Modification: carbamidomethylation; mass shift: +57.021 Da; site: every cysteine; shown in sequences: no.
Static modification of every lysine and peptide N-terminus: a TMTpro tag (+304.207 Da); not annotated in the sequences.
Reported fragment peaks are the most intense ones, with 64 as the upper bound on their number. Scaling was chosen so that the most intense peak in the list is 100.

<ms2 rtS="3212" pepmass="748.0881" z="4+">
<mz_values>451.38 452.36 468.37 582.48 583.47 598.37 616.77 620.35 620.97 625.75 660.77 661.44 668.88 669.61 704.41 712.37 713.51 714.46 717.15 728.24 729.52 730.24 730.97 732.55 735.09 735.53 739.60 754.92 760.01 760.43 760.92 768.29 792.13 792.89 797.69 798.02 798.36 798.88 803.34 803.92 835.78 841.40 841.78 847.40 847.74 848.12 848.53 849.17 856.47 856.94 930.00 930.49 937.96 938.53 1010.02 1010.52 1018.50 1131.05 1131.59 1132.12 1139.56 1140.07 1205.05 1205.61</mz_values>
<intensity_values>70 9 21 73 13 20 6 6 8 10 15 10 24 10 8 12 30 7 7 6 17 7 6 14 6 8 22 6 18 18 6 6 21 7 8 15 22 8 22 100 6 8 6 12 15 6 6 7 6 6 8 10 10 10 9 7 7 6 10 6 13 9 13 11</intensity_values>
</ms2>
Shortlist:
  QHMDSSTSAASSSNYCNQMM[Oxidation]K - 35%
  QHM[Oxidation]DSSTSAASSSNYCNQMMK - 30%
  QHMDSSTSAASSSNYCNQM[Oxidation]MK - 30%
Localization is not certain.
Protein's organism: Bos taurus | Precursor neutral mass: 2988.323 Da
Interpreted peaks for the first candidate: 451.38 y1, 598.37 y2, 660.77 b10(2+), 704.41 b11(2+), 712.37 y3-NH3, 729.52 y3, 792.13 y10(2+), 798.36 b4-H2O, 930.00 b15(2+), 1010.02 b16(2+), 1131.05 b18(2+), 1131.59 y6

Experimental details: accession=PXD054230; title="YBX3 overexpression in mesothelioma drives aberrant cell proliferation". The specimen is from Homo sapiens. The sample: material: cultured cells; extract: OOPS interface (RNA-bound proteins); mixed conditions: mesothelioma patient-derived cell lines 7T, 8T, 13T and healthy primary control cells. The digesting enzyme was trypsin. Fragment spectra were generated by CID and measured on Orbitrap Fusion Lumos. Fragment masses are of low resolution, good to about 0.5 m/z.